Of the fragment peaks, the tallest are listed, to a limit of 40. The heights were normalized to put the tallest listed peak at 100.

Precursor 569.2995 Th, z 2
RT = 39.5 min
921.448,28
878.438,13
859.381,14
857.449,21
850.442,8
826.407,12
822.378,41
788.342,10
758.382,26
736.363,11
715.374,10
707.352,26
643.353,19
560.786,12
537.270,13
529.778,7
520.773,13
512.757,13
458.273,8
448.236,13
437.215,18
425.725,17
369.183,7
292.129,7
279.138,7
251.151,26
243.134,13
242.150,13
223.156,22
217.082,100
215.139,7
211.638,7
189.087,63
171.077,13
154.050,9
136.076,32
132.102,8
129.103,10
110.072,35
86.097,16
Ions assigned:
132.102 y1 +L
715.374 b6
878.438 b7 +Y
242.150 y2-H2O
243.134 y2-NH3
850.442 a7
560.786 p-NH3++
86.097 imm L/I
136.076 imm Y
Peptide call: REEKTAYQL
Match confidence: 90%
Mods: none
Theoretical neutral mass: 1136.5826 Da
Matched intensity: 17%
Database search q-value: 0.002
Taxon: Homo sapiens
Residues the ladder does not order: R1-A6

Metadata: The specimen is from Homo sapiens. Experimental condition: strain: HAP1; material: cultured cells; extract: HLA class I immunopeptides (W6/32 immunoprecipitation). Proteolytic digestion was not part of the sample preparation. Fragment spectra were generated by HCD and measured on Q Exactive HF.